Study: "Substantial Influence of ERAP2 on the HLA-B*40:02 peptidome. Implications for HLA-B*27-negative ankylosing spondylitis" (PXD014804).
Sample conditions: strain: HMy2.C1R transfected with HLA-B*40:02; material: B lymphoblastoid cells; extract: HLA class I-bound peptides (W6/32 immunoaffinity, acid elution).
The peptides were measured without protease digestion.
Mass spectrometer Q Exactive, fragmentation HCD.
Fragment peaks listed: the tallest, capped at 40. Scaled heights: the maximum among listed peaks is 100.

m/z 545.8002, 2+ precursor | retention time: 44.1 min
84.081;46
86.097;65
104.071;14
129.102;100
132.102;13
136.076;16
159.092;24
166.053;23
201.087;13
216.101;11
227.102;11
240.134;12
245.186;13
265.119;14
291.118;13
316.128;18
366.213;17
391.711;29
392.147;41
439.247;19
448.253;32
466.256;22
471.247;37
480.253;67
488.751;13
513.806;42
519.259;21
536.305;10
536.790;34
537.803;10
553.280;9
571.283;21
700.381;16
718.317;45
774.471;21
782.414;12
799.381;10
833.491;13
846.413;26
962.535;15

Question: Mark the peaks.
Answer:
y1 +L	132.10
y2 +L	245.19
b5	571.28
b6 +M(ox)	718.32
b7 +K	846.41
b8 2+ +L	480.25
b7-CH4SO	782.41
b8-H2O 2+	471.25
precursor-H2O 2+	536.79
imm(K-NH3)	84.08
imm(L/I)	86.10

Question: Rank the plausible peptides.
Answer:
1. REGEVM(ox)KLL | 98%